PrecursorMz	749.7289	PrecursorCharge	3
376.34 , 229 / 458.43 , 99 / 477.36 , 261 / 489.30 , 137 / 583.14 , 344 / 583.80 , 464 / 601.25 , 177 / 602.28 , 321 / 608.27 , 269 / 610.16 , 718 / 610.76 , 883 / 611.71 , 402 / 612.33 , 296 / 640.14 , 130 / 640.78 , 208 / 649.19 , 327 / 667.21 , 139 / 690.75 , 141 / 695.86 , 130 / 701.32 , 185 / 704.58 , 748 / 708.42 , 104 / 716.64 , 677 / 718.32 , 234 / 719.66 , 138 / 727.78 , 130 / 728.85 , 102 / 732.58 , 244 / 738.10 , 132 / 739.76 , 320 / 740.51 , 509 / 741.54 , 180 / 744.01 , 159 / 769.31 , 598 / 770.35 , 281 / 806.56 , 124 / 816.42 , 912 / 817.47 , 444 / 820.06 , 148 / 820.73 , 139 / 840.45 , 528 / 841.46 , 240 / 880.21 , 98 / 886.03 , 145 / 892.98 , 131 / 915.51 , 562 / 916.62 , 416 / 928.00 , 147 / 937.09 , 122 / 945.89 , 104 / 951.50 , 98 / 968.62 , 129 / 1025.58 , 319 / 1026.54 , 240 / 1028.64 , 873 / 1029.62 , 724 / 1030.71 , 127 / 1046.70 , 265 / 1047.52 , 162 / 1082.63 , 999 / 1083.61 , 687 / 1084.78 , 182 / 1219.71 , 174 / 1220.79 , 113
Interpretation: none found

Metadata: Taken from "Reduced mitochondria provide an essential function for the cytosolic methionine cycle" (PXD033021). Taxonomy: Paratrimastix pyriformis. Sample conditions: material: cells; tmt channels: differential centrifugation subcellular fractions (LOPIT). Digestion enzyme: trypsin. Note that the data were acquired on Orbitrap Fusion with CID fragmentation. Fragments were measured at unit resolution, so match them within 0.5 m/z.